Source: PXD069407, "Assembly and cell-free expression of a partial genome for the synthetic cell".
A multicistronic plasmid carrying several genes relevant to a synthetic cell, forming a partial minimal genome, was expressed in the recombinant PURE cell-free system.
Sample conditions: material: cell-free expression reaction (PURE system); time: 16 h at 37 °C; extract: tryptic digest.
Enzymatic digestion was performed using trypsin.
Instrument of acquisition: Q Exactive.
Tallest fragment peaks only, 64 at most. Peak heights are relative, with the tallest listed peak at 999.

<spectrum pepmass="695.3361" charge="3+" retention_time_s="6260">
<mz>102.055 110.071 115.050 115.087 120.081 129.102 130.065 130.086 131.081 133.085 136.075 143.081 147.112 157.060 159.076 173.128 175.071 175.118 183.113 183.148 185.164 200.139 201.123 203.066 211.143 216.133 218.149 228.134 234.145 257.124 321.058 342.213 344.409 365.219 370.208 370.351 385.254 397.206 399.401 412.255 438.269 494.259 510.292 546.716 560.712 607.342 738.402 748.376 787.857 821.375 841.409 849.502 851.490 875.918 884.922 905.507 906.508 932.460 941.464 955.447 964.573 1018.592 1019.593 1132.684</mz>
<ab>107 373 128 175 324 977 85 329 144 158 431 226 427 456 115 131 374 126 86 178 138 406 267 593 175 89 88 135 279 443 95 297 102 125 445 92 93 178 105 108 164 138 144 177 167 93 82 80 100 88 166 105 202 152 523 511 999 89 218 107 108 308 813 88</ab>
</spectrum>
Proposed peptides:
1. SDLSADINEHLIVELYSK + a potassium ion in place of a proton (+37.956 Da) (site open) (confidence 90%)
Protein: Small ribosomal subunit protein uS4 (rpsD, P0A7W0)
Residues: 189-206
Annotated peaks: E immonium = 102.055, H immonium = 110.071, y1-H2O = 129.102, y1-NH3 = 130.086, Y immonium = 136.075, y1 = 147.112, a2 = 175.071, b2 = 203.066, y2-H2O = 216.133, y2 = 234.145, y3 = 397.206, y4 = 510.292, b10++ = 560.712, y6 = 738.402, y12++ = 748.376, b14++ = 787.857, y14++ = 841.409, y7 = 851.490, y15-H2O++ = 875.918, y15++ = 884.922, y16-H2O++ = 932.460, y16++ = 941.464, y8 = 964.573